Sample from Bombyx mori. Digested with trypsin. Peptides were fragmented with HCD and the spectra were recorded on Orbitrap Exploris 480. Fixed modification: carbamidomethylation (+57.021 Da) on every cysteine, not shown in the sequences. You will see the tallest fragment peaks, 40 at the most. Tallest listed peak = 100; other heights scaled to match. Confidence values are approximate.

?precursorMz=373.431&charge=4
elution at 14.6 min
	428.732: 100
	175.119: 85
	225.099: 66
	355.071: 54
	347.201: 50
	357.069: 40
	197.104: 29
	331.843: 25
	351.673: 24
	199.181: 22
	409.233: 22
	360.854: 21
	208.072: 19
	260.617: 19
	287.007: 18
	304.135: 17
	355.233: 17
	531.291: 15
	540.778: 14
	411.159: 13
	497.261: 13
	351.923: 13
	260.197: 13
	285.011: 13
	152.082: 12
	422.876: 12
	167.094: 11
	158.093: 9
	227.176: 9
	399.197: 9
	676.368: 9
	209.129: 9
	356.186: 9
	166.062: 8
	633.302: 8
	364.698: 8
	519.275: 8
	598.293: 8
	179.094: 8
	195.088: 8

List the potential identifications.
SHADSHYAGRPHR, 0.99

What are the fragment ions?
- y7++, 428.732
- y1, 175.119
- b2, 225.099
- y6++, 347.201
- a2, 197.104
- y8+++, 331.843
- y12++++, 351.673
- y3, 409.233
- y9+++, 360.854
- y9++, 540.778
- b4, 411.159
- y8++, 497.261
- y12++++ M+1, 351.923
- y11+++, 422.876
- y1-NH3, 158.093
- y10+++, 399.197
- y6-NH3, 676.368
- y10++, 598.293